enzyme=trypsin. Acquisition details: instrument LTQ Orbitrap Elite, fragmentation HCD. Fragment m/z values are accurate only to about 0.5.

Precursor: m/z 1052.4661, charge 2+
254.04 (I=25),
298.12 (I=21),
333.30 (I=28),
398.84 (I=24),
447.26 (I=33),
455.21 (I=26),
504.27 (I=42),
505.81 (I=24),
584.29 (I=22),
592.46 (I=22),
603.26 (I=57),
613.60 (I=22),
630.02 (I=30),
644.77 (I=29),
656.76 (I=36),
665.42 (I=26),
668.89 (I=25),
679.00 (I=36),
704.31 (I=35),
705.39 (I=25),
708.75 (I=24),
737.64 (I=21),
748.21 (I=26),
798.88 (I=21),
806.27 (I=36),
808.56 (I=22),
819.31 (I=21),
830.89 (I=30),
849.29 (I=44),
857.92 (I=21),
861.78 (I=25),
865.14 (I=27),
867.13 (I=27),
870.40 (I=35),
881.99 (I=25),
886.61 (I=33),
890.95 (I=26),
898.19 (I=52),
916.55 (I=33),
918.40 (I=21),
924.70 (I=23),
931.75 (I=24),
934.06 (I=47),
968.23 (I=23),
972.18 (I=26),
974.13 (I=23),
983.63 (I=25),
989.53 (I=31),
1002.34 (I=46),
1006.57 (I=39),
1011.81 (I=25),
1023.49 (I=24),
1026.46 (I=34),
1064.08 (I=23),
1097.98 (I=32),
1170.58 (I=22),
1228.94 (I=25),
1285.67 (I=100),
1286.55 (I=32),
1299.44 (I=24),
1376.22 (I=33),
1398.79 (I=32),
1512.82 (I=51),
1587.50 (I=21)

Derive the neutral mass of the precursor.
2102.918 Da, from (m/z − 1.00728) × 2.

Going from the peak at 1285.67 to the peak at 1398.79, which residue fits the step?
A residue mass of 113.08, that of leucine or isoleucine (L/I), matches the observed gap of 113.12.

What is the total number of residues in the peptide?
18 residues.

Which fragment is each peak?
333.30 = y3; 447.26 = y4; 603.26 = y6; 704.31 = y7; 1023.49 = y9; 1170.58 = y10; 1285.67 = y11; 1398.79 = y12; 1512.82 = y13; 592.46 = b5; 819.31 = b7; 1299.44 = b10; 298.12 = b3-H2O; 916.55 = b8-H2O; 1286.55 = y11 13C

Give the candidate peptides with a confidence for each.
DSIEM[Oxidation]NLDFW[Dioxidation]TTGVNGTR (90%)

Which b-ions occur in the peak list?
b5, b7 and b10.

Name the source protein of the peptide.
Endoglucanase G (celCCG, P37700, Ruminiclostridium cellulolyticum), residues 315 to 332.

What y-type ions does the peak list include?
y3, y4, y6, y7, y9, y10, y11, y12 and y13.